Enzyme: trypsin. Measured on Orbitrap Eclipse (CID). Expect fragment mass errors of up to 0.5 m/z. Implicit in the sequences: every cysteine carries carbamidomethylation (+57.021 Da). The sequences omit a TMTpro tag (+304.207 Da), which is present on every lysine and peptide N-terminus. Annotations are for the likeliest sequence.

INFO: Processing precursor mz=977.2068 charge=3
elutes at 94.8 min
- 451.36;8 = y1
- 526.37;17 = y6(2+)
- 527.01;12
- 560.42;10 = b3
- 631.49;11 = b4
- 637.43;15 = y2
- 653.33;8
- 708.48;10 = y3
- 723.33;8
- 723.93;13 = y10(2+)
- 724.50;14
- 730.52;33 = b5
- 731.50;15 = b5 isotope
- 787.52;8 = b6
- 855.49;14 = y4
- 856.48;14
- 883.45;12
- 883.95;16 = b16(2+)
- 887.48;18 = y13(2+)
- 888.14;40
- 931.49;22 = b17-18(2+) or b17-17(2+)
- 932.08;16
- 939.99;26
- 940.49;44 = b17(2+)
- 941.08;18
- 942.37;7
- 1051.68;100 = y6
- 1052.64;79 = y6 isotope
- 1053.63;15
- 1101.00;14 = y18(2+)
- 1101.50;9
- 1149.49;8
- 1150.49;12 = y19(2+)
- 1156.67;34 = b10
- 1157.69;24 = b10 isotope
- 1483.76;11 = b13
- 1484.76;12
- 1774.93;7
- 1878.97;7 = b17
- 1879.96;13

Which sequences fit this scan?
AAIAVGPNGTPDDPQGIPVFAWK - 0.99